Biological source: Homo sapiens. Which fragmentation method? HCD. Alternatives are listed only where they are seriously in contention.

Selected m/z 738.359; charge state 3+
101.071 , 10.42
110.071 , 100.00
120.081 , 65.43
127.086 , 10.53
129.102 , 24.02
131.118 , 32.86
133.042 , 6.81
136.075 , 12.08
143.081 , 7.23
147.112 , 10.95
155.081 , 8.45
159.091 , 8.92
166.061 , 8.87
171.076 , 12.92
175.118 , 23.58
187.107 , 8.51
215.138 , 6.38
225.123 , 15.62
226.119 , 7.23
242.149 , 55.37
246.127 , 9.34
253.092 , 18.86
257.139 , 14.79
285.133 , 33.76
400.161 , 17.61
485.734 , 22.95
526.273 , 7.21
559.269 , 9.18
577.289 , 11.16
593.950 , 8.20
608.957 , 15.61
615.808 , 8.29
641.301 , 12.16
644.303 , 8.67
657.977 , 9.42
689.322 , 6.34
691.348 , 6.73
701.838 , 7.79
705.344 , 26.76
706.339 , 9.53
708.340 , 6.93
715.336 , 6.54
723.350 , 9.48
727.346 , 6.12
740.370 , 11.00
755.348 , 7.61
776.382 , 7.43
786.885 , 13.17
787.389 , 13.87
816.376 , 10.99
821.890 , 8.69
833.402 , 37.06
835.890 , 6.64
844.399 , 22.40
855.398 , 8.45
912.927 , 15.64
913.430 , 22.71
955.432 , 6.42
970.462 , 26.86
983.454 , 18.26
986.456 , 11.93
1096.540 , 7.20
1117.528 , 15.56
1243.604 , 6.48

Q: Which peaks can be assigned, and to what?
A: Imm-H (110.071); Imm-F (120.081); b2 (242.149); y6 (833.402); int(FH) (285.133); y7 (970.462); y5 (705.344); y7 2+ (485.734); y15 2+ 13C (913.430); y14 2+ (844.399); int(HD) (253.092); b9 (983.454); int(FHD) (400.161); y15 2+ (912.927); b2-NH3 (225.123); y15 3+ (608.957); y8 (1117.528); int(FH-CO) (257.139); y13 2+ 13C (787.389); y13 2+ (786.885); b5 (641.301); y16 2+ (986.456); y4 (577.289); b6 (740.370); y6-NH3 (816.376); Imm-Q (101.071); b6-NH3 (723.350); y16 3+ (657.977); y8 2+ (559.269); y9 2+ (615.808); y11 2+ (701.838); b4 (526.273); b10 (1096.540); Imm-C(cam) (133.042); y14-NH3 2+ (835.890); b11 (1243.604)

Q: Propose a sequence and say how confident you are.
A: {"LQFHDVAGDIFHQQC(cam)KRN": "almost certain"}